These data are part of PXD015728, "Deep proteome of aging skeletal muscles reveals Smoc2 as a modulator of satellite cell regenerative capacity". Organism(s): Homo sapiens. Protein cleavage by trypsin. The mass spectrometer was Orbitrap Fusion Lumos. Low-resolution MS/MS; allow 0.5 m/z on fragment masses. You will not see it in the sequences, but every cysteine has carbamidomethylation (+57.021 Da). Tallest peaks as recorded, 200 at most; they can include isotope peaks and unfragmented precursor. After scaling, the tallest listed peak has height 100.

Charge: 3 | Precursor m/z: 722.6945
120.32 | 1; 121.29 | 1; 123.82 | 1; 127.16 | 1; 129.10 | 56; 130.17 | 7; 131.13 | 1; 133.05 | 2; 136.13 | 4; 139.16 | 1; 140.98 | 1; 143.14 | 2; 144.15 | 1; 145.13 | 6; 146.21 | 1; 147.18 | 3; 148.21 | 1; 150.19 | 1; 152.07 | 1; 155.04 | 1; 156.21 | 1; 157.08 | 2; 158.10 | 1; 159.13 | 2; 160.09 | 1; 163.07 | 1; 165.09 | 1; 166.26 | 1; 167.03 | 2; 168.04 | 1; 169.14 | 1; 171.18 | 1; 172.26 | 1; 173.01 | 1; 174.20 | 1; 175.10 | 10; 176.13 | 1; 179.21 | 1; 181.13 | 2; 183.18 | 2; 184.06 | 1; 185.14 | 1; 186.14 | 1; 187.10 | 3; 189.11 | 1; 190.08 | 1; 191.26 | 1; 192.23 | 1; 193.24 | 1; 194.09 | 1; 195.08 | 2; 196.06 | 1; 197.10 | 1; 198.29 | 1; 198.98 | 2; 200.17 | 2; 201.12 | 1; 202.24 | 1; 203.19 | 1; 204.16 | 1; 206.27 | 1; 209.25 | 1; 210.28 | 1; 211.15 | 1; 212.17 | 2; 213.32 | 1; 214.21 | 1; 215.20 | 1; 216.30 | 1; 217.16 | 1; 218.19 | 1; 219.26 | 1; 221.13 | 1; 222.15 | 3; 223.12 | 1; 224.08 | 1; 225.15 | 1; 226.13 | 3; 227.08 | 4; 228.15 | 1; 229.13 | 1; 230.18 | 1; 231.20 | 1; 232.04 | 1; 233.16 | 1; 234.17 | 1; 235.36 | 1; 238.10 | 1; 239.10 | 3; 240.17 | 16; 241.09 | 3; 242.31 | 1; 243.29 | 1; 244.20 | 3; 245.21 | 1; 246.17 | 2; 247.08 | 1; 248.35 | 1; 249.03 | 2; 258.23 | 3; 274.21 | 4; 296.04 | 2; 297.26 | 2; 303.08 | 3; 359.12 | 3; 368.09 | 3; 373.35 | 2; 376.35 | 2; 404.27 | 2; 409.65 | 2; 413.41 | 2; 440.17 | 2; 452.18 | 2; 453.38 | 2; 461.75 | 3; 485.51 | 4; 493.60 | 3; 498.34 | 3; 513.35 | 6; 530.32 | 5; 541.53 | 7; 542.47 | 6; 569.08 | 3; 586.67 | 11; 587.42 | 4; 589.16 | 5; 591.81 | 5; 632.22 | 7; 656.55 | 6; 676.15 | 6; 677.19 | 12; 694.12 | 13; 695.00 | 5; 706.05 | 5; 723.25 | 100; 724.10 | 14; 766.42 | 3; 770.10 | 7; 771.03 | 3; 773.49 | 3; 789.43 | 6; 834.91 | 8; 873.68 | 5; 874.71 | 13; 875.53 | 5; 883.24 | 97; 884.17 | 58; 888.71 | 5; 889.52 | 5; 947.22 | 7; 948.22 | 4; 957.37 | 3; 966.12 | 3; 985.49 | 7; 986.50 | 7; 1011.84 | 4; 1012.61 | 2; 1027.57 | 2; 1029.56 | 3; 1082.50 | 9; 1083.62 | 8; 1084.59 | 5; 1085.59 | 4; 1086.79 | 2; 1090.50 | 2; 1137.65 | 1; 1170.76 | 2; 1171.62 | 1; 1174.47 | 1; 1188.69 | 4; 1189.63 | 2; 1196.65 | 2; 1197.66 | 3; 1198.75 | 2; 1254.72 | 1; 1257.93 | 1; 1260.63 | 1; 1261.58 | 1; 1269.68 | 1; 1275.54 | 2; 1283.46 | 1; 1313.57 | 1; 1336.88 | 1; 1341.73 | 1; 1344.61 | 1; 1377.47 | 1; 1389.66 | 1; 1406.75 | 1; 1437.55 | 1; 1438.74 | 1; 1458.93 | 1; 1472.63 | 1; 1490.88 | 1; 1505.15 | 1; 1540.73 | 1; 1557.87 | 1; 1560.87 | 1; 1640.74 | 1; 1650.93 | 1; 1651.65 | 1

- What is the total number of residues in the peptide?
  Number of residues: 19.

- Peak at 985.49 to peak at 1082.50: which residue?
  Difference 97.01, in line with proline (P) (residue mass 97.05).

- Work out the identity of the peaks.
  136.13	Y immonium
145.13	b2
157.08	y1-H2O
175.10	y1
244.20	y2-H2O
246.17	a3
274.21	b3
359.12	y3-NH3
513.35	y4
677.19	y11 2+
694.12	y18 3+
770.10	y13 2+
789.43	y6
834.91	y14 2+
874.71	y15-NH3 2+
883.24	y15 2+
947.22	y16 2+
985.49	y8
1082.50	y9

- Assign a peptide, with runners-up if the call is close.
  SGEKPEADRNPPVLYHNSR
Confidence: firm

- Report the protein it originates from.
  Nonsense-mediated mRNA decay factor SMG8 (SMG8, Q8ND04), residues 586 to 604.

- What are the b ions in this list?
  b2 and b3.

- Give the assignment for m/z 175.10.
  Assignment for m/z 175.10: y1, i.e. the last residue (R), charge 1+.

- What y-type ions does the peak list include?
  y1, y4, y6, y8, y9, y11, y13, y14, y15, y16 and y18.